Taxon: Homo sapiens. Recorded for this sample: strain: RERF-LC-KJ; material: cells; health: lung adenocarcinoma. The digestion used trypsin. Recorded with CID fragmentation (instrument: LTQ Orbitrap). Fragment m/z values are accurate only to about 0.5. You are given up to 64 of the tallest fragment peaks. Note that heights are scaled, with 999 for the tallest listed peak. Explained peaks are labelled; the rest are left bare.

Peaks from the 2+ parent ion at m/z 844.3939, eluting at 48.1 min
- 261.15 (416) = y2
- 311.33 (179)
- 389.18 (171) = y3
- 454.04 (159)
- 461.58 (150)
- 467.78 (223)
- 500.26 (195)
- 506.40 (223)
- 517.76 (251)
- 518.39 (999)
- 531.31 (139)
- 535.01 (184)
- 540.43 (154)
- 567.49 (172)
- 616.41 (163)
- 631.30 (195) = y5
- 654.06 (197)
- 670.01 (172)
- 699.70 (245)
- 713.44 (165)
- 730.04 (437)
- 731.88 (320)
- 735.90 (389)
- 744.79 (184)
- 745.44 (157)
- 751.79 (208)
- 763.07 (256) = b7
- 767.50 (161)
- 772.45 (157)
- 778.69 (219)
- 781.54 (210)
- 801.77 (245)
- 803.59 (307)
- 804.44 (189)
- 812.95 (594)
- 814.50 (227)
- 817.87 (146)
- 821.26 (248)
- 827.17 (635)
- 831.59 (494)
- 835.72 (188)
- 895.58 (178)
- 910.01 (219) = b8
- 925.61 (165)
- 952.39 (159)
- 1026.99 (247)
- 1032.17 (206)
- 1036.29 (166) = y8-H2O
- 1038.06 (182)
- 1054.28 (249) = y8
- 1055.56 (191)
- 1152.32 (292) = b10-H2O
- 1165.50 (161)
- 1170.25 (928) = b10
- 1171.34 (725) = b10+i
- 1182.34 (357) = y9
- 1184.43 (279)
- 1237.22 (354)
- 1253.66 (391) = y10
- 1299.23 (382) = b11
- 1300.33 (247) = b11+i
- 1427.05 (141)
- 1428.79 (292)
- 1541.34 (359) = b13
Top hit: AESFAQEM[+15.9949]FIEQNK
Conf.: 99%
Alternatives: none
Mods: oxidation on M8 | Formula: C73H110N18O26S | Monoisotopic mass: 1686.7559 Da | Mass error: +10.2 ppm | Matched intensity: 30% | Source protein: Shootin-1 (SHTN1, A0MZ66) | Residues: 231-244 | Protein's organism: Homo sapiens